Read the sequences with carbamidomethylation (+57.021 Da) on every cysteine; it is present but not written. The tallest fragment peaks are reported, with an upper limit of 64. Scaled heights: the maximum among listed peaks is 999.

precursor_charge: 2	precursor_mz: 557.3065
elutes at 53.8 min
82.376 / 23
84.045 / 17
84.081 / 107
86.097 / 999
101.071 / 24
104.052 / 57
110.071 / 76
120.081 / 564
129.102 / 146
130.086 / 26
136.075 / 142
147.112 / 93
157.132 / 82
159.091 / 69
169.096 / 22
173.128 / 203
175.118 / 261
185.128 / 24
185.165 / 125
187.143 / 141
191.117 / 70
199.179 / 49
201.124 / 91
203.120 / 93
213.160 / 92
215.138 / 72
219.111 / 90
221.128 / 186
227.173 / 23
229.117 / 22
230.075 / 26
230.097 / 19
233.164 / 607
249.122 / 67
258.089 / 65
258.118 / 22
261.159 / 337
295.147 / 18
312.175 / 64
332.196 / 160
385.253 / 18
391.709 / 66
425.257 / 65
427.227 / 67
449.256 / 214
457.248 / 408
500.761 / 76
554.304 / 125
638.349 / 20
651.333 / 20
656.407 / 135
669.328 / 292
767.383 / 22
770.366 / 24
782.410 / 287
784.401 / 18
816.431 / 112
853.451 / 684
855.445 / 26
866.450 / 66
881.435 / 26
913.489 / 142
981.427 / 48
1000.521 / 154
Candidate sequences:
1. IFALDEIHR (firm, 99%)
PTMs: none; Molecular formula: C51H80N14O14; Precursor mass error: +0.5 ppm; Bonds covered: 8 of 8; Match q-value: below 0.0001; Protein match: 26S proteasome non-ATPase regulatory subunit 5 (100121384, A0A7M7G656); Species: Nasonia vitripennis; Precursor neutral mass: 1112.598 Da
Assigned peaks:
82.376 / 23 [?]
84.045 / 17 [imm(E-H2O)]
84.081 / 107 [?]
86.097 / 999 [imm(L/I)]
101.071 / 24 [?]
104.052 / 57 [?]
110.071 / 76 [imm(H)]
120.081 / 564 [imm(F)]
129.102 / 146 [?]
130.086 / 26 [?]
136.075 / 142 [?]
147.112 / 93 [?]
157.132 / 82 [int(AL-CO)]
159.091 / 69 [?]
169.096 / 22 [?]
173.128 / 203 [?]
175.118 / 261 [y1]
185.128 / 24 [int(AL)]
185.165 / 125 [?]
187.143 / 141 [?]
191.117 / 70 [int(FA-CO)]
199.179 / 49 [?]
201.124 / 91 [int(LD-CO)]
203.120 / 93 [?]
213.160 / 92 [?]
215.138 / 72 [?]
219.111 / 90 [int(FA)]
221.128 / 186 [?]
227.173 / 23 [?]
229.117 / 22 [int(LD)]
230.075 / 26 [?]
230.097 / 19 [?]
233.164 / 607 [a2]
249.122 / 67 [?]
258.089 / 65 [?]
258.118 / 22 [?]
261.159 / 337 [b2]
295.147 / 18 [y2-NH3]
312.175 / 64 [y2]
332.196 / 160 [b3]
385.253 / 18 [?]
391.709 / 66 [y6++]
425.257 / 65 [y3]
427.227 / 67 [y7++]
449.256 / 214 [?]
457.248 / 408 [?]
500.761 / 76 [y8++]
554.304 / 125 [y4]
638.349 / 20 [?]
651.333 / 20 [?]
656.407 / 135 [?]
669.328 / 292 [y5]
767.383 / 22 [?]
770.366 / 24 [?]
782.410 / 287 [y6]
784.401 / 18 [?]
816.431 / 112 [?]
853.451 / 684 [y7]
855.445 / 26 [?]
866.450 / 66 [?]
881.435 / 26 [?]
913.489 / 142 [?]
981.427 / 48 [?]
1000.521 / 154 [y8]

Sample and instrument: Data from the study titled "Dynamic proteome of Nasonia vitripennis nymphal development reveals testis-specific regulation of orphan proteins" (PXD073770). The biological source of the sample is Nasonia vitripennis. The digest was prepared with trypsin. Instrument for these spectra: Q Exactive HF.